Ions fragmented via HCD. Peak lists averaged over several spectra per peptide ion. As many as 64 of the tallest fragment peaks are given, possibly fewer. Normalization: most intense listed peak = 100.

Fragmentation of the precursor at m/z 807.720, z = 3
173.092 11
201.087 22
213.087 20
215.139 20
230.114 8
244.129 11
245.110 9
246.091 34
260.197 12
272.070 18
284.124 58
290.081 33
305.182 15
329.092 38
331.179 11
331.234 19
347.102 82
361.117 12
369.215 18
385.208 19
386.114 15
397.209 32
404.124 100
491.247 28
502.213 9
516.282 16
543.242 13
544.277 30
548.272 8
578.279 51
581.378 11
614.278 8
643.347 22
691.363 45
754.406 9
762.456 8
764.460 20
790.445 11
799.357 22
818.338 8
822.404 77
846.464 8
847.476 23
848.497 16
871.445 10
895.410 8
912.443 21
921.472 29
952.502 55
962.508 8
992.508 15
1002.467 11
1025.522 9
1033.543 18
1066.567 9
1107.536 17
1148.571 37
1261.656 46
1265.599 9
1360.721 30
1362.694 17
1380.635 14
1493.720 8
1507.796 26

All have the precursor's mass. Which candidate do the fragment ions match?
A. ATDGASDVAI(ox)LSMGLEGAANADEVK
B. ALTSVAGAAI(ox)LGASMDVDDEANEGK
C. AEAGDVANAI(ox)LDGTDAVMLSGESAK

C
Looking at matched b and y ions, we get 1 for A, 0 for B and 15 for C.

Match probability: 0.99
Identified fragments: 173.09 = a2, 201.09 = b2, 244.13 = a3, 305.18 = y3, 491.25 = y5, 543.24 = b6, 578.28 = y6, 614.28 = b7, 691.36 = y7, 799.36 = b9, 822.40 = y8, 921.47 = y9, 992.51 = y10, 1107.54 = y11, 1265.60 = y13, 1380.64 = y14, 1493.72 = y15